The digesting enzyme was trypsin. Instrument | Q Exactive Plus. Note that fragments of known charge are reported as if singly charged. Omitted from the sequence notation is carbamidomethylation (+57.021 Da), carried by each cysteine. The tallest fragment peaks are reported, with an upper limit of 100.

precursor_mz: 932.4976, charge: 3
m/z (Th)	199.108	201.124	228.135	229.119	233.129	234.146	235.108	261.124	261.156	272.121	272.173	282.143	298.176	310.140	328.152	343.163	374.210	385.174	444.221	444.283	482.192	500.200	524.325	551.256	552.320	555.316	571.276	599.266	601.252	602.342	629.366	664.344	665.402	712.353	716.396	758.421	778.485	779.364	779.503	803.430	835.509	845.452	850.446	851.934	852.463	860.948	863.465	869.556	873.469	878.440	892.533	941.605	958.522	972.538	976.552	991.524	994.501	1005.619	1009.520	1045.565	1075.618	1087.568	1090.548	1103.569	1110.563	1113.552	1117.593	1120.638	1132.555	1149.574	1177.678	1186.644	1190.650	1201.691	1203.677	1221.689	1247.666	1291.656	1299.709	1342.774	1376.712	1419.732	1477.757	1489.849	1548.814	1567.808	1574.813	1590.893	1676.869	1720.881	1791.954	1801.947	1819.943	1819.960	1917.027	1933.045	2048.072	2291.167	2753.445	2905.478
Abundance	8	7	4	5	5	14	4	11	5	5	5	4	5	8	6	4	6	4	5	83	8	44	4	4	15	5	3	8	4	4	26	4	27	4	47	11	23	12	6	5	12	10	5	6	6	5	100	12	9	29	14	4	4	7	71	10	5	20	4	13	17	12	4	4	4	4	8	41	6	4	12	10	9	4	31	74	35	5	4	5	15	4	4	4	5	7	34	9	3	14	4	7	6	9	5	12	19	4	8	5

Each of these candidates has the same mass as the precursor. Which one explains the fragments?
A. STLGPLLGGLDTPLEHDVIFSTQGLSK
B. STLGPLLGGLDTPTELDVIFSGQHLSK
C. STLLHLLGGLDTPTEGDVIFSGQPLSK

Option C. Looking at matched b and y ions, we get 2 for A, 2 for B and 27 for C.

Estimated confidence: secure
Assigned peaks: 199.108 int TP | 201.124 int LS | 228.135 int LGG | 229.119 int LD | 234.146 y(2) | 235.108 int FS | 298.176 int PLS | 310.140 int PTE-H2O | 328.152 int PTE | 343.163 int GGLD | 385.174 int PTEG | 444.283 y(4) | 500.200 int PTEGD | 524.325 a(5) | 552.320 b(5) | 555.316 y(5)-NH3 | 599.266 int PTEGDV | 602.342 b(12)-H2O++ | 629.366 y(6) | 665.402 b(6) | 716.396 y(7) | 778.485 b(7) | 803.430 b(16)++ | 835.509 b(8) | 845.452 y(8)-H2O | 851.934 b(17)-H2O++ | 860.948 b(17)++ | 863.465 y(8) | 892.533 b(9) | 976.552 y(9) | 1005.619 b(10) | 1009.520 y(20)++ | 1075.618 y(10) | 1103.569 b(22)-H2O++ | 1120.638 b(11) | 1190.650 y(11) | 1203.677 b(12)-H2O | 1221.689 b(12) | 1247.666 y(12) | 1376.712 y(13) | 1477.757 y(14) | 1548.814 b(15) | 1574.813 y(15) | 1720.881 b(17) | 1791.954 a(18) | 1801.947 b(18)-H2O | 1819.943 b(18) | 1933.045 b(19)